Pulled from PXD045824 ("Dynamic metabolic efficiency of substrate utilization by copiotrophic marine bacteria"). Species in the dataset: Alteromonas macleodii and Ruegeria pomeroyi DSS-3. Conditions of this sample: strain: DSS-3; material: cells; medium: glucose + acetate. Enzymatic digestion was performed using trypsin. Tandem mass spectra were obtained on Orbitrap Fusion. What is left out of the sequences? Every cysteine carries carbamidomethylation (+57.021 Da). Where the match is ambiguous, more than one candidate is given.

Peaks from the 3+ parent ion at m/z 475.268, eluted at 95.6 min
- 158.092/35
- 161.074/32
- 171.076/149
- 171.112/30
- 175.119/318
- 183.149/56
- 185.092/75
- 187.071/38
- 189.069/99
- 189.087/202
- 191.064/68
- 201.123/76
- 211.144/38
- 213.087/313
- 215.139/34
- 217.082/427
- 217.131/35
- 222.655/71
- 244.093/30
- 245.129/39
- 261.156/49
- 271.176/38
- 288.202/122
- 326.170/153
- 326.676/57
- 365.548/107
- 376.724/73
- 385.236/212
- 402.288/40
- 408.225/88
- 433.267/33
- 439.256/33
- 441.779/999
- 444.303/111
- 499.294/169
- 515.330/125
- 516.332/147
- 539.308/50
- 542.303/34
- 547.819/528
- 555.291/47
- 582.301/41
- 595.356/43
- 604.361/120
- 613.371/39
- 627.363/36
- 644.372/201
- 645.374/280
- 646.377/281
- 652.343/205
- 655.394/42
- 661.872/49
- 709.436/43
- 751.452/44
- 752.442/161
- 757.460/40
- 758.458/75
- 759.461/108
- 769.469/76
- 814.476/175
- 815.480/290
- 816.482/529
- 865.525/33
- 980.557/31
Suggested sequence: TDLPDLPLDRLR (prob. 99%)
Modified residues: none; Chemical formula: C62H106N18O20; Monoisotopic mass: 1422.7831 Da; Share of listed intensity explained: 58%; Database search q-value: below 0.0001; Neutral mass: 1422.782 Da; Order taken from the database: P7-D9
Fragment annotation: 158.092 [y1-NH3], 175.119 [y1], 183.149 [internal-LP-CO], 185.092 [internal-PD-CO], 189.087 [a2], 211.144 [internal-LP], 213.087 [internal-PD], 217.082 [b2], 222.655 [y3 2+], 271.176 [y2-NH3], 288.202 [y2], 326.170 [internal-DLP], 365.548 [y9 3+], 376.724 [y6-NH3 2+], 385.236 [y6 2+], 433.267 [y7-NH3 2+], 439.256 [internal-LPDL], 441.779 [y7 2+], 444.303 [y3], 499.294 [y8 2+], 539.308 [y9-NH3 2+], 542.303 [y4-NH3], 547.819 [y9 2+], 595.356 [y10-H2O 2+], 604.361 [y10 2+], 655.394 [y5-NH3], 661.872 [y11 2+], 751.452 [y6-H2O], 752.442 [y6-NH3], 769.469 [y6], 865.525 [y7-NH3], 980.557 [y8-NH3]
Probable co-eluting peptide: ADLPFFGGK, 2+, precursor 476.25. Ions: 187.071 [b2], 261.156 [y3], 408.225 [y4], 555.291 [y5], 652.343 [y6]